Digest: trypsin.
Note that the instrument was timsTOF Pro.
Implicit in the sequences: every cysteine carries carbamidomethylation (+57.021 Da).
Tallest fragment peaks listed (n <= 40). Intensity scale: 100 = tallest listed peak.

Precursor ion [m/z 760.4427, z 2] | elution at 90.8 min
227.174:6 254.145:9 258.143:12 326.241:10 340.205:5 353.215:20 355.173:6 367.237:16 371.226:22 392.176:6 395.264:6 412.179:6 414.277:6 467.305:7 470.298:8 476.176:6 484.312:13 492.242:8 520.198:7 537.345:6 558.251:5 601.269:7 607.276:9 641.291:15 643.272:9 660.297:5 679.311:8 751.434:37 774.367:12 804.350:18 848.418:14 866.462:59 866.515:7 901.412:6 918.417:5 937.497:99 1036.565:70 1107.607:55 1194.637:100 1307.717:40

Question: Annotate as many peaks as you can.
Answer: 227.174 -> internal-LI | 258.143 -> internal-SAV | 326.241 -> b3 | 371.226 -> internal-ISAV | 395.264 -> b4-H2O | 484.312 -> b5 | 492.242 -> internal-NTYL | 751.434 -> y6 | 866.462 -> y7 | 937.497 -> y8 | 1036.565 -> y9 | 1107.607 -> y10 | 1194.637 -> y11 | 1307.717 -> y12

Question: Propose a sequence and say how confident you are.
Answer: VLISAVADNTYLLK [almost certain]

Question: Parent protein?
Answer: Vitellogenin (LOC115192166, A0A674F724, Salmo trutta), residues 54 to 67.